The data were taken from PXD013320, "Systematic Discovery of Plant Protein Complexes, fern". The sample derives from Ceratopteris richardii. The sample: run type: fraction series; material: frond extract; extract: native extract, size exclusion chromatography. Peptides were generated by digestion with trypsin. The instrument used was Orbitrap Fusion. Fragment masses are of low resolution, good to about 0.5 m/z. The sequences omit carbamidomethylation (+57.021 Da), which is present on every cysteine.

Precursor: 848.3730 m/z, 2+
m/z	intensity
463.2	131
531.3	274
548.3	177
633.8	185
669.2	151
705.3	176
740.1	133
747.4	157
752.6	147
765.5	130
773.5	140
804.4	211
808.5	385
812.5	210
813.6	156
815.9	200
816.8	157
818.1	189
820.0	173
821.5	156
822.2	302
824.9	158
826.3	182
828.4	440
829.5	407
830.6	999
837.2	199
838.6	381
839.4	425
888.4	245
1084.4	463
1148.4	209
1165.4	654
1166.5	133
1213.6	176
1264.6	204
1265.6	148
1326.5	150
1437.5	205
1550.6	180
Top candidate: SDTQVDEIMESEANK (prob. 90%)
Elemental formula: C67H110N18O31S
Theoretical neutral mass: 1694.7305 Da
Protein match: Uncharacterized protein (KP509_07G019100, A0A8T2UCG8)
Organism: Ceratopteris richardii
Measured neutral mass: 1694.731 Da
Ion assignments: b5 = 531.3 | y5 = 548.3 | y13++ or a7 = 747.4 | y7 = 808.5 | p-H2O++ = 839.4 | b8 = 888.4 | b10 = 1148.4 | y10 = 1165.4 | y10 M+1 = 1166.5 | y11 = 1264.6 | y11 M+1 = 1265.6